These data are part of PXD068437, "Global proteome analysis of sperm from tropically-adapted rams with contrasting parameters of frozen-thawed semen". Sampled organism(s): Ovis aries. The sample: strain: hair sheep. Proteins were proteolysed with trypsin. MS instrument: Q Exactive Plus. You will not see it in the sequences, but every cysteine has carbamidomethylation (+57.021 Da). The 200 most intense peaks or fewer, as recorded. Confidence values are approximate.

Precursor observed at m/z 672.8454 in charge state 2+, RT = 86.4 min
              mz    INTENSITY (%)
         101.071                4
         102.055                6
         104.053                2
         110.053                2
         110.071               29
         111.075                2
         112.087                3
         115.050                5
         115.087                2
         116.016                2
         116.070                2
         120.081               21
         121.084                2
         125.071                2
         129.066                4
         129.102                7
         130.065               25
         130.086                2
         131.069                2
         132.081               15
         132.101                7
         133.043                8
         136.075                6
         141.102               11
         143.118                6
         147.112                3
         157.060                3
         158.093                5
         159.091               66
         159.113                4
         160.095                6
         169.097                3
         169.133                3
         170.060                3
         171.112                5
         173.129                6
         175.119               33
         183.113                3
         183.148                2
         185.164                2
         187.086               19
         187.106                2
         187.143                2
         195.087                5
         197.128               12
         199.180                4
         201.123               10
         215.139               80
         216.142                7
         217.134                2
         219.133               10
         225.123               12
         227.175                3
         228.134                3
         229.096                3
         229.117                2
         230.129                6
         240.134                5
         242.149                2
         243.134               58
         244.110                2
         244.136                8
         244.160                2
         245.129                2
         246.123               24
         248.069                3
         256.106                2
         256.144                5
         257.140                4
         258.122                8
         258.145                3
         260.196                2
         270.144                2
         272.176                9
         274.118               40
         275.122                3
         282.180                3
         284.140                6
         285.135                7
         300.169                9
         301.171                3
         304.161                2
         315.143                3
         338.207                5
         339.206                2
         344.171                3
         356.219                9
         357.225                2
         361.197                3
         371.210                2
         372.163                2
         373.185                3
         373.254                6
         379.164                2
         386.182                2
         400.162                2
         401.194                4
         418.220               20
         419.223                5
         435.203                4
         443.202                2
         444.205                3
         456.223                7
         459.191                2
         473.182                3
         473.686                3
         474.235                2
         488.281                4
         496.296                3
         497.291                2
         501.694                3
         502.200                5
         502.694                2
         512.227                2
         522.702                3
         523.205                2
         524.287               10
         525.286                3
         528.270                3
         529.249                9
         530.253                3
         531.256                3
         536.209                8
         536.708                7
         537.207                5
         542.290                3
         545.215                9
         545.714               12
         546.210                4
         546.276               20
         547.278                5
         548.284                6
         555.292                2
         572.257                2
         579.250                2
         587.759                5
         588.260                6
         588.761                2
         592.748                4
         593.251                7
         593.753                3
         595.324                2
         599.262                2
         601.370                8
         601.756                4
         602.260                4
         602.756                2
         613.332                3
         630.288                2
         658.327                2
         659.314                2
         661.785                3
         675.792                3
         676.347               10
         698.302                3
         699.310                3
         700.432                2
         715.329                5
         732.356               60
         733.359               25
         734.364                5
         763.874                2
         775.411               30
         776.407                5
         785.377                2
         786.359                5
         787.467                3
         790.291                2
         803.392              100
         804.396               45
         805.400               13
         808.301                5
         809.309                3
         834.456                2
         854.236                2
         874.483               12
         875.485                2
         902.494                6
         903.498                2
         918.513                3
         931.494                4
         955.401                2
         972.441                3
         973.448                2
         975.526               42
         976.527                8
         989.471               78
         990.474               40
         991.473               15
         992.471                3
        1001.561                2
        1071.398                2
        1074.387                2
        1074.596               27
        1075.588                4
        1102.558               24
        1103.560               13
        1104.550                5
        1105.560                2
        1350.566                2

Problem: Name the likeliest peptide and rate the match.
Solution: {"ELLWAWQGWR": "99%"}

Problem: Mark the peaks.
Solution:
m/z 101.07: Imm-Q
m/z 102.06: a1
m/z 112.09: Imm-R-NH3
m/z 158.09: y1-NH3
m/z 159.09: Imm-W
m/z 160.10: Imm-W M+1
m/z 175.12: y1
m/z 199.18: internal LL-CO
m/z 215.14: a2
m/z 216.14: a2 M+1
m/z 225.12: b2-H2O
m/z 227.18: internal LL
m/z 230.13: internal WA-CO
m/z 243.13: b2
m/z 244.11: internal GW
m/z 244.14: b2 M+1
m/z 258.12: internal WA
m/z 272.18: internal LW-CO
m/z 300.17: internal LW
m/z 301.17: internal LW M+1
m/z 315.14: internal WQ
m/z 338.21: b3-H2O
m/z 344.17: y2-NH3
m/z 356.22: b3
m/z 357.23: b3 M+1
m/z 361.20: y2
m/z 371.21: internal LWA
m/z 372.16: internal WQG
m/z 386.18: internal AWQ
m/z 401.19: y3-NH3
m/z 418.22: y3
m/z 419.22: y3 M+1
m/z 443.20: internal AWQG
m/z 444.21: internal WAW
m/z 524.29: b4-H2O
m/z 525.29: b4-H2O M+1
m/z 528.27: y4-H2O
m/z 529.25: y4-NH3
m/z 530.25: y4-NH3 M+1
m/z 546.28: y4
m/z 547.28: y4 M+1
m/z 572.26: internal WAWQ
m/z 595.32: b5-H2O
m/z 613.33: b5
m/z 715.33: y5-NH3
m/z 732.36: y5
m/z 733.36: y5 M+1
m/z 734.36: y5 M+2
m/z 786.36: y6-NH3
m/z 803.39: y6
m/z 804.40: y6 M+1
m/z 805.40: y6 M+2
m/z 972.44: y7-NH3
m/z 973.45: y7-NH3 M+1
m/z 989.47: y7
m/z 990.47: y7 M+1
m/z 991.47: y7 M+2
m/z 992.47: y7 M+3
m/z 1102.56: y8
m/z 1103.56: y8 M+1

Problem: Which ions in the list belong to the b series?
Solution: b2, b3 and b5.

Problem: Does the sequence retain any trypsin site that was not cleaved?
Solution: Count: 0.